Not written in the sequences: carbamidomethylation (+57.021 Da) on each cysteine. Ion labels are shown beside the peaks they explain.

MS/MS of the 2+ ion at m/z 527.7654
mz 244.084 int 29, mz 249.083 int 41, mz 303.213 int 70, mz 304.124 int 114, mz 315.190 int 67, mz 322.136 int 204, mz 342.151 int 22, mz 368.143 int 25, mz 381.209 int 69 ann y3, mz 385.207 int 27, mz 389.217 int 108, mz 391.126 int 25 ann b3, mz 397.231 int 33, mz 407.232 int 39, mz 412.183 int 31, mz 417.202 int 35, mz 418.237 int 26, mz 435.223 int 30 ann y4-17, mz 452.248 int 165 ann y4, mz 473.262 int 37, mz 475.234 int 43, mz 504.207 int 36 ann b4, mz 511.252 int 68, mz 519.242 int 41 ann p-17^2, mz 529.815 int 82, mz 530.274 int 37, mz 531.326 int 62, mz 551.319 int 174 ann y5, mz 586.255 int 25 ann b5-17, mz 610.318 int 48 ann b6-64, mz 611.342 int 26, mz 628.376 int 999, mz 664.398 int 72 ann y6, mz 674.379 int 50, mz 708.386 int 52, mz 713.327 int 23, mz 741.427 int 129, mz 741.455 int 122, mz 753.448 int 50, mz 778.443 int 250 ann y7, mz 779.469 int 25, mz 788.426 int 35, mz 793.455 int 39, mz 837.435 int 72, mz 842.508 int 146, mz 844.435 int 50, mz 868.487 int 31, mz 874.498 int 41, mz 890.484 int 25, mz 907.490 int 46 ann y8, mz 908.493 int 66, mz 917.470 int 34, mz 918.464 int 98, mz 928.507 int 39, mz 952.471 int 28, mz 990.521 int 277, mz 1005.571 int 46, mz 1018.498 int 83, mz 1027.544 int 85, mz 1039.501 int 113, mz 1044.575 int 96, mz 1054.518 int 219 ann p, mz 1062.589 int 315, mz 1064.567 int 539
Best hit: M(+15.99)ENLVAYAK
Est. probability: 0.90
Calculated mass: 1053.5165 Da
Bonds covered: 6 of 8
Order not shown by the fragments: Y7-K9

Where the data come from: Sample source (organism): Mus musculus. Enzyme used for proteolysis: trypsin. Acquired on timsTOF Pro 2. The peak lists were processed by MaxQuant, which moves fragments of known charge to their 1+ m/z.